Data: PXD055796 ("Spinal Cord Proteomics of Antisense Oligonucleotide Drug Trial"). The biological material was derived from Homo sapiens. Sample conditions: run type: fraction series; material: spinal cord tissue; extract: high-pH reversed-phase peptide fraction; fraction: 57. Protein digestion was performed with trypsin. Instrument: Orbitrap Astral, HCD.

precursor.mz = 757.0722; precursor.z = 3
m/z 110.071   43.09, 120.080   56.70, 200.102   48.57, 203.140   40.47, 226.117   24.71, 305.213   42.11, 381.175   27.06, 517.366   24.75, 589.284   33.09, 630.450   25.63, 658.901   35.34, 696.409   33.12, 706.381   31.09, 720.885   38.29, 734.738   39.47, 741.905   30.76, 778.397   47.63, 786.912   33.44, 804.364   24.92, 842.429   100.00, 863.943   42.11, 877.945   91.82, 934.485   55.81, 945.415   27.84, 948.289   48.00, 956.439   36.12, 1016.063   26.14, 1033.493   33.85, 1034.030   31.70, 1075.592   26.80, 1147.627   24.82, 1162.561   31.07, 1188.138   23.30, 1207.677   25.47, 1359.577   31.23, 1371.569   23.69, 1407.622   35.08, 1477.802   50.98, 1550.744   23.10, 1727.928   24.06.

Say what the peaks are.
203.140 = y2, 517.366 = b2, 630.450 = b3, 1075.592 = b8, 720.885 = b11²⁺, 778.397 = b12²⁺, 842.429 = b13²⁺, 877.945 = b14²⁺, 934.485 = b15²⁺, 1034.030 = b17²⁺, 110.071 = imm(H), 305.213 = cleaved tag

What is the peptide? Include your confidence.
[TMTpro]-IVITGDGDIDHDQALAQAI
Reliability: very strong, 99%

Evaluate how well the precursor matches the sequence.
Theory gives m/z 757.0714; the error is then +1.1 ppm.